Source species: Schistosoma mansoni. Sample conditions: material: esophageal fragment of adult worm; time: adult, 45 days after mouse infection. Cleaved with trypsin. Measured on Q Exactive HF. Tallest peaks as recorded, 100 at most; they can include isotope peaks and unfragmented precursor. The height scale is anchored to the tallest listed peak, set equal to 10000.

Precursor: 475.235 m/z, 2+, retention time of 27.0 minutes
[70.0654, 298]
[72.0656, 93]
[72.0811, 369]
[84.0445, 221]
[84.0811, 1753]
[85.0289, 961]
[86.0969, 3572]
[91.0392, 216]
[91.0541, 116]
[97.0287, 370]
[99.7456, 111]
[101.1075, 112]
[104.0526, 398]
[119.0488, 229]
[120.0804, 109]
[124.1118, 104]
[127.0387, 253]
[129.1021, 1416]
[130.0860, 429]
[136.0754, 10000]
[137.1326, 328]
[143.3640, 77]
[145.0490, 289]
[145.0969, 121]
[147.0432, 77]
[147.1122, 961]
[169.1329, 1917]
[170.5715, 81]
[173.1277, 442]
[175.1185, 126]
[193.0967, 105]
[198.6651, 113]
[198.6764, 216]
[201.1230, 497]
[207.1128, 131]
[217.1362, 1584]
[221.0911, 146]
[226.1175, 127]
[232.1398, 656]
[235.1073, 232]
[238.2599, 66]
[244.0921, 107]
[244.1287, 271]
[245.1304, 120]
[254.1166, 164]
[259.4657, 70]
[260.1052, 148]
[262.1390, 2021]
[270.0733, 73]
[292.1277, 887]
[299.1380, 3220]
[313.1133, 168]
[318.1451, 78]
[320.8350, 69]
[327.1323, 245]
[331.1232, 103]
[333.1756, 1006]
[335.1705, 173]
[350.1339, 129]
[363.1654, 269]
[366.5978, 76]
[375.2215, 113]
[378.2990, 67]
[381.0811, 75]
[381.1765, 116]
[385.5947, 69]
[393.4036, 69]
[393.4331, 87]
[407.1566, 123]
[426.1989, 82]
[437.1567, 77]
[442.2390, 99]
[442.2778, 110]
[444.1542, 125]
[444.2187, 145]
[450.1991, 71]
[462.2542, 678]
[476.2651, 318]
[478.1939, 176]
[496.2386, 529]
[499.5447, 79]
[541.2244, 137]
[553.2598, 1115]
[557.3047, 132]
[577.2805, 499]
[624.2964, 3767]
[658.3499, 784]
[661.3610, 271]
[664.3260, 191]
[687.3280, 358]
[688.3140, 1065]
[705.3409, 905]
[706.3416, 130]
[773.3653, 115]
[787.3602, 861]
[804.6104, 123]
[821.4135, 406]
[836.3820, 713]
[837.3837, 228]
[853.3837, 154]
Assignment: IMQDSIDK [99%]
Theoretical neutral mass: 948.4586 Da
Intensity explained: 33%
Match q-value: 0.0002
Protein match: Smp_202690 (A0A3Q0KV25)
Location: 69-76
Annotation: 84.0445 imm. Q-17, 84.0811 imm. K-17, 86.0969 imm. L/I, 101.1075 imm. K, 104.0526 imm. M, 129.1021 y1-18, 130.0860 y1-17, 147.1122 y1, 217.1362 a2, 244.1287 y2-18, 262.1390 y2, 313.1133 internal QDS-18, 331.1232 internal QDS, 375.2215 y3, 462.2542 y4, 577.2805 y5, 687.3280 y6-18, 688.3140 y6-17, 705.3409 y6, 706.3416 y6 isotope, 836.3820 y7, 837.3837 y7 isotope
Probable co-eluting peptide: KYTLPDGR/2 at m/z 475.26, with 175.1185 y1, 232.1398 y2, 444.2187 y4, 557.3047 y5, 658.3499 y6, 821.4135 y7